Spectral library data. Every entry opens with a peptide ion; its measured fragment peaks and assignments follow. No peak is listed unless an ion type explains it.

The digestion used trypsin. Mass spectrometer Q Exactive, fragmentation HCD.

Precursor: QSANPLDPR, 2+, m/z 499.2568
	(70.066 61) imm P
	(84.045 42) imm Q-NH3
	(86.097 61) imm L/I
	(87.056 24) imm N
	(101.071 52) a1
	(175.119 68) y1
	(186.087 46) internal AN
	(188.103 25) a2
	(198.087 34) b2-H2O
	(199.071 26) b2-NH3
	(216.098 63) b2
	(255.144 24) y2-NH3
	(269.123 10) b3-H2O
	(272.171 1000) y2
	(287.134 24) b3
	(299.171 35) y5++
	(326.170 79) internal PLD
	(383.166 52) b4-H2O
	(384.149 49) b4-NH3
	(387.197 22) y3
	(401.178 26) b4
	(440.215 18) internal NPLD
	(490.250 18) precursor-H2O++
	(597.334 149) y5
	(708.330 128) b7-H2O
	(711.376 12) y6
	(726.341 11) b7
	(782.411 31) y7
Match probability: 0.99

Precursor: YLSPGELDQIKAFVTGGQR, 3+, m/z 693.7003
	(175.119 183) y1
	(249.159 1000) a2
	(277.154 558) b2
	(357.177 80) internal LDQ
	(364.186 188) b3
	(572.640 214) y16+++
	(601.652 121) y17+++
	(617.336 176) y6
	(660.359 93) y12++
	(716.900 164) y13++
	(764.405 168) y7
	(781.424 81) b14++
	(781.923 87) b14++ isotope
	(809.929 300) y15++
	(835.442 321) y8
	(858.456 954) y16++
	(893.459 83) y17-NH3++
	(901.973 984) y17++
	(963.538 255) y9
Match probability: 0.99

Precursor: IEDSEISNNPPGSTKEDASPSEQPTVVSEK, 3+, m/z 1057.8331
	(243.133 103) b2
	(314.097 34) internal EDS-H2O
	(330.165 32) a3
	(332.108 56) internal EDS
	(358.160 84) b3
	(363.187 149) y3
	(442.191 32) internal PSEQ
	(445.193 92) b4
	(461.150 67) internal EDSE
	(462.255 121) y4
	(546.239 45) a5
	(556.223 103) b5-H2O
	(574.234 213) b5
	(600.808 236) y11++
	(644.327 50) y12++
	(669.307 45) b6-H2O
	(687.318 129) b6
	(756.341 36) b7-H2O
	(759.423 301) y7
	(865.927 34) y16++
	(916.443 38) y17++
	(959.957 33) y18++
	(977.934 34) b19-NH3++
	(984.430 49) b9-H2O
	(985.411 145) b9-NH3
	(988.470 49) y19++
	(1002.435 208) b9
	(1016.526 47) y9
	(1037.003 166) y20++
	(1052.161 55) precursor-NH3+++
	(1076.520 73) y21-H2O++
	(1085.528 1000) y21++
	(1103.556 63) y10
	(1134.036 31) y22-NH3++
	(1142.549 168) y22++
	(1199.568 122) y23++
	(1200.606 520) y11
	(1234.579 58) y24-NH3++
	(1243.094 378) y24++
	(1287.639 136) y12
	(1299.633 141) y25++
	(1358.677 91) y13
	(1364.158 37) y26++
	(1407.675 47) y27++
	(1465.177 98) y28++
	(1473.702 47) y14
	(1971.873 42) b19
Match probability: 0.99

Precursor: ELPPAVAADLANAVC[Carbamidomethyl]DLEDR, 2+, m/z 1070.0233
	(175.119 39) y1
	(215.139 32) a2
	(243.133 33) b2
	(266.150 55) internal PPA
	(290.145 23) y2
	(322.175 10) b3-H2O
	(365.218 79) internal PPAV
	(436.255 40) internal PPAVA
	(490.266 40) b5-H2O
	(507.293 22) internal PPAVAA
	(532.273 36) y4
	(579.350 12) a6
	(589.335 26) b6-H2O
	(607.345 50) b6
	(647.299 14) y5
	(660.375 12) b7-H2O
	(678.381 24) b7
	(749.419 15) b8
	(807.326 49) y6
	(900.434 15) y17++
	(906.396 32) y7
	(939.957 17) y18-H2O++
	(940.451 28) y18-NH3++
	(948.959 1000) y18++
	(1091.472 57) y9
	(1162.514 66) y10
	(1275.600 51) y11
	(1390.624 51) y12
	(1461.663 72) y13
	(1532.699 131) y14
	(1631.767 39) y15
	(1702.810 13) y16
	(1799.857 57) y17
	(1896.917 13) y18
Match probability: 0.99

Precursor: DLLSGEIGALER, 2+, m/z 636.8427
	(102.055 62) imm E
	(157.134 62) internal AL-CO
	(175.119 202) y1
	(185.128 33) internal AL
	(187.071 37) internal GE
	(199.180 62) internal LL-CO
	(201.123 981) a2
	(215.138 50) internal EI-CO
	(227.174 36) internal LL
	(229.118 940) b2
	(243.134 34) internal EI
	(274.103 48) internal SGE
	(304.160 60) y2
	(342.202 210) b3
	(387.187 84) internal LSGE
	(417.243 50) y3
	(429.234 68) b4
	(488.283 77) y4
	(513.783 42) y10-H2O++
	(545.304 450) y5
	(597.289 37) b6-H2O
	(615.298 44) b6
	(658.388 297) y6
	(787.425 194) y7
	(844.451 534) y8
	(913.472 49) y9-H2O
	(931.483 1000) y9
	(1044.566 248) y10
Match probability: 0.99